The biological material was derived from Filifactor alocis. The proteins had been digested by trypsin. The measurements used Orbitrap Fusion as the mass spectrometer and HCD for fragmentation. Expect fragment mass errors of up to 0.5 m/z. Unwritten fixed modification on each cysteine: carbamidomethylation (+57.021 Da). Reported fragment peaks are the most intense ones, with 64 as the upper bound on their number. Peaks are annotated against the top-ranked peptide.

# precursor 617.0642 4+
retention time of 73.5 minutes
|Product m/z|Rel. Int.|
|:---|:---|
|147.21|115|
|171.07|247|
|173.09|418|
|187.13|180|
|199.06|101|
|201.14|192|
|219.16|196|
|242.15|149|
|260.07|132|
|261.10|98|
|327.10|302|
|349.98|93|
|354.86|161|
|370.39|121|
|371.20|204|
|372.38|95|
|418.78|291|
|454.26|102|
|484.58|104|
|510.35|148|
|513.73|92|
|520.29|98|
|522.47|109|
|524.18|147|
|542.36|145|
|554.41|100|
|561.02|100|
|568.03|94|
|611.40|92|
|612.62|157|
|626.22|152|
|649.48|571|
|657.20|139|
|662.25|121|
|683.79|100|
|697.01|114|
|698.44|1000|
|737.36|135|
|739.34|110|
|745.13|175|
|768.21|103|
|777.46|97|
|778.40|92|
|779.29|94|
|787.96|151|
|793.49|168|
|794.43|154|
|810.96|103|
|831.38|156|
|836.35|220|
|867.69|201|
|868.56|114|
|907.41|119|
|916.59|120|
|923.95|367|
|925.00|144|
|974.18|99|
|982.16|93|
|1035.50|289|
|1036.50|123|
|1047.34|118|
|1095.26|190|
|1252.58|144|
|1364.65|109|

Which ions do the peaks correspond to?
147.21 = y(1), 173.09 = b(2), 242.15 = b(3)-H2O, 260.07 = b(3), 370.39 = y(6)^2, 418.78 = y(7)^2, 454.26 = y(8)^2, 520.29 = b(5), 554.41 = y(15)^3, 649.48 = y(18)^3, 662.25 = y(12)^2, 698.44 = y(19)^3, 739.34 = y(6), 831.38 = y(15)^2, 836.35 = y(7), 907.41 = y(8), 923.95 = y(17)^2, 1047.34 = y(19)^2

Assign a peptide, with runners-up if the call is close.
GDSLFVDASHITSVEAPHELVNK, probability 0.99